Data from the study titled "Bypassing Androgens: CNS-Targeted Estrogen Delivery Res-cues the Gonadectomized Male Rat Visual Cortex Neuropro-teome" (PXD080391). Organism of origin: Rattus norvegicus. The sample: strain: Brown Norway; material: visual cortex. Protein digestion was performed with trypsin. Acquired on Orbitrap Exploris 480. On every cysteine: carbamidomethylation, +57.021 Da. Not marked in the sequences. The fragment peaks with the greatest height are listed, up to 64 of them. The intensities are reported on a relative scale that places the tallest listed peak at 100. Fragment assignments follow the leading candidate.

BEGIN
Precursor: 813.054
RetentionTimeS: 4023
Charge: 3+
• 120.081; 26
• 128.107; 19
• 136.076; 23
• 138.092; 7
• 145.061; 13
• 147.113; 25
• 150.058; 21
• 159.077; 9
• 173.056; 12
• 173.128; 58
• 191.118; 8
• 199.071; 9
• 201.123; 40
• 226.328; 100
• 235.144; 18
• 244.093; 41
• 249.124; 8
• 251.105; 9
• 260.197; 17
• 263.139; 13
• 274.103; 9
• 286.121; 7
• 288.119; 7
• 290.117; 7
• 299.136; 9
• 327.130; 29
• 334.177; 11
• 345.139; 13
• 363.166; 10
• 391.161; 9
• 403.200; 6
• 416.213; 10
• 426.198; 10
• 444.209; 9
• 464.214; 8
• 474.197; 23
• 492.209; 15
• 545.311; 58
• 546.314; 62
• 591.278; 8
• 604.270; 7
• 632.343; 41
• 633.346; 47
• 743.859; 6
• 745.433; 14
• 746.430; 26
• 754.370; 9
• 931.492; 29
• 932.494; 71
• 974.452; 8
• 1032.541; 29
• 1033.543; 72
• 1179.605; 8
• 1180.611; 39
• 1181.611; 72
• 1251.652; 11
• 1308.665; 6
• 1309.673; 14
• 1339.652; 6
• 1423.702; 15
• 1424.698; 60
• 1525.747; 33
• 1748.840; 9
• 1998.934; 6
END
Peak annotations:
y1 +M 150.058
y2 +T 251.105
b2 +VY 263.139
b3 +A 334.177
b6 +AAD 591.278
b12 1339.652
y3-H2O 290.117
y4-H2O 403.200
b17-H2O 1748.840
b19-H2O 1998.934
a2 235.144
imm(Y) 136.076
Candidates:
1. VYAAADPYHHTIGPTATYSIGTM [0.90]
Monoisotopic mass: 2436.1420 Da
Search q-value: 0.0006
Protein match: RNA binding protein fox-1 homolog (Rbfox3, A6HL63)
Stretches of unproven order: V1-Y2, A4-D6, P7-I12, G13-G21